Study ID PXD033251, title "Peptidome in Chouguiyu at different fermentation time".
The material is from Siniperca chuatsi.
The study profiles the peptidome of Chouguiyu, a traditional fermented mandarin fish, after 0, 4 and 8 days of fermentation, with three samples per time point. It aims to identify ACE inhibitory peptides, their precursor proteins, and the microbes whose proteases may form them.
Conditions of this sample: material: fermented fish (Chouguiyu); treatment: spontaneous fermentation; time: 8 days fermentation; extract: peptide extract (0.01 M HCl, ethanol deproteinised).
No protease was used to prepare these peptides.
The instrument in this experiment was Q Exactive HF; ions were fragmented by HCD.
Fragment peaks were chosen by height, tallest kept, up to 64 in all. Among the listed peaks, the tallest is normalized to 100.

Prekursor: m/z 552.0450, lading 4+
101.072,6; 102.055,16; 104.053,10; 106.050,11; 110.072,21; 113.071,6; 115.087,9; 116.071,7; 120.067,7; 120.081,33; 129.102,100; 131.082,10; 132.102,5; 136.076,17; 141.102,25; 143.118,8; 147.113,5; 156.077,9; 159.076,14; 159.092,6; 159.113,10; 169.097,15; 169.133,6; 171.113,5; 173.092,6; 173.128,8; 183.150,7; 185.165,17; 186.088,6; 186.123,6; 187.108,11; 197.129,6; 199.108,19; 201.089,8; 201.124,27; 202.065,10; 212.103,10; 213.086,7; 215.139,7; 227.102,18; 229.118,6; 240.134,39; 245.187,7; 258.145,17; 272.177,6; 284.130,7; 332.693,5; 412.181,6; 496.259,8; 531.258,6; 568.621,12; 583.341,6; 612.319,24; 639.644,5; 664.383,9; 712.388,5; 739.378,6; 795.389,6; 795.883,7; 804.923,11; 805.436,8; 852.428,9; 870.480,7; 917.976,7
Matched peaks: y1 (132.10), y2 (245.19), y12^2 (712.39), y14^2 (804.92), y16^2 (917.98), y16^3 (612.32), b2 (159.08), b3 (258.15), b16^2 (852.43), b16^3 (568.62), b3-H2O (240.13), a2 (131.08), int. PEGQ (412.18), imm Q (101.07), imm E (102.06), imm M (104.05), imm F (120.08)
Sequence: ASVIPEGQFMDNKKASEKLL
Estimated confidence: probable, 90%
Alternative assignments: n/a
PTMs: none; Formula: C97H161N25O31S; Neutral mass: 2204.151 Da; Residues the ladder does not order: A1-S2, P5-E6, G7-Q8, F9-S16, E17-K18